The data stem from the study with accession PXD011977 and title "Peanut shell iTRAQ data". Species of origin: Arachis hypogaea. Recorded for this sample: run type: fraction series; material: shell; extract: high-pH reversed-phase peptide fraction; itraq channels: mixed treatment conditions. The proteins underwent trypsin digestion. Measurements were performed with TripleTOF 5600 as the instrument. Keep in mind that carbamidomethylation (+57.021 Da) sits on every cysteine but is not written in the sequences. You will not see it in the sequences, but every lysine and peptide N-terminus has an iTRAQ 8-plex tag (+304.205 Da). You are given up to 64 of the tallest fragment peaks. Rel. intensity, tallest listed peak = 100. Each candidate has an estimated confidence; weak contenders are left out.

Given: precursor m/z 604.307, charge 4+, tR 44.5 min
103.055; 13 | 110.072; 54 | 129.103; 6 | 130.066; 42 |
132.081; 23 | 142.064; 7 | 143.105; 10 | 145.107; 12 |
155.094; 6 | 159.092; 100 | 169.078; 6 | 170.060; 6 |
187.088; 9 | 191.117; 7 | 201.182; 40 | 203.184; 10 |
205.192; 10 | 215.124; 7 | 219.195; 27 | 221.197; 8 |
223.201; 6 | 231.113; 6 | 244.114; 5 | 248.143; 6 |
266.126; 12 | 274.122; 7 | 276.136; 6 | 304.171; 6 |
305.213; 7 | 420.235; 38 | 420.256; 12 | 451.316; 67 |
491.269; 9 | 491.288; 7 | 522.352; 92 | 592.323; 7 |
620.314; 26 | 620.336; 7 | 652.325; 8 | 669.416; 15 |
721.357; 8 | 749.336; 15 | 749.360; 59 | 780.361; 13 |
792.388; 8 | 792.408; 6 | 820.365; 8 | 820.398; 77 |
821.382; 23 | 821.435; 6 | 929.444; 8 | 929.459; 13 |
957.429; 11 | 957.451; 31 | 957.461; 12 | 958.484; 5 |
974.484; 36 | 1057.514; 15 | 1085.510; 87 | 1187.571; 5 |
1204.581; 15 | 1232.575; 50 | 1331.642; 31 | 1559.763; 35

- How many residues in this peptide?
  Its length is 15 residues.

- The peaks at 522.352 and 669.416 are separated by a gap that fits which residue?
  The distance between the peaks is 147.064, which fits the residue mass of phenylalanine (F), 147.068.

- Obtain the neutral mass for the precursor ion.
  The calculation (m/z − 1.00728) × 4 returns 2413.199 Da.

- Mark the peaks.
  159.092 W immonium
522.352 y_2
1085.510 b_7
820.398 b_5
451.316 y_1
749.360 b_4
110.072 H immonium
1232.575 b_8
420.235 b_1
1559.763 b_11
1331.642 b_9
620.314 b_3
1057.514 a_7
669.416 y_3
1204.581 a_8
929.459 a_6
957.461 b_6
491.269 b_2
721.357 a_4
305.213 tag ion
592.323 a_3

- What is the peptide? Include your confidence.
  1. DAEEAHQFVLDWFAK, confident

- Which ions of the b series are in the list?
  b1, b2, b3, b4, b5, b6, b7, b8, b9 and b11.

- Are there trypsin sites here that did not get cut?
  There are none.

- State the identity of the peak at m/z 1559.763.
  m/z: 1559.763 | Ion: b_11 | Description: the first 11 residues (DAEEAHQFVLD), charge 1+

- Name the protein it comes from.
  Dienelactone hydrolase domain-containing protein (Ahy_B01g055833, A0A445AXA6), residues 229 to 243 (shared; other genes: 1).